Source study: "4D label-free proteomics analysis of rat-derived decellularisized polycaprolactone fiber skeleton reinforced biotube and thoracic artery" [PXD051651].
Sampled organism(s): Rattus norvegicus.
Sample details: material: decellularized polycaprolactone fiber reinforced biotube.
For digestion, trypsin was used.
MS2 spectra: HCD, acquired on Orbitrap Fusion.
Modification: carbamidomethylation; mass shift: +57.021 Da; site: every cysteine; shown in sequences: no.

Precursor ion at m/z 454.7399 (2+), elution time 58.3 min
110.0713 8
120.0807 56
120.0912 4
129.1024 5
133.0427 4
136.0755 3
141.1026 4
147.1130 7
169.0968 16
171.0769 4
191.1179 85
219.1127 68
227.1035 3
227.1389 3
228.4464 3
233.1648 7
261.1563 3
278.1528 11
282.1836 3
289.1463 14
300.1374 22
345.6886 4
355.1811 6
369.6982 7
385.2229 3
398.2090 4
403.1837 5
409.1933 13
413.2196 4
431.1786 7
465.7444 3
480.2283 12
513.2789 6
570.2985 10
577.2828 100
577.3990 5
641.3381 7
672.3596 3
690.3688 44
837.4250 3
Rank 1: AFLPAMMK
Match confidence: almost certain, 99%
Runners-up: n/a
Modifications: none; Formula: C42H69N9O9S2; Calculated monoisotopic mass: 907.4660 Da; Residues the ladder does not order: none
Peak annotations:
120.0807 immonium F
129.1024 y(1)-H2O
141.1026 int. PA-CO
147.1130 y(1)
169.0968 int. PA
191.1179 a(2)
219.1127 b(2)
278.1528 y(2)
282.1836 int. LPA
289.1463 y(5)++
300.1374 int. PAM
345.6886 y(6)++
409.1933 y(3)
413.2196 int. LPAM
431.1786 int. PAMM
480.2283 y(4)
577.2828 y(5)
690.3688 y(6)
837.4250 y(7)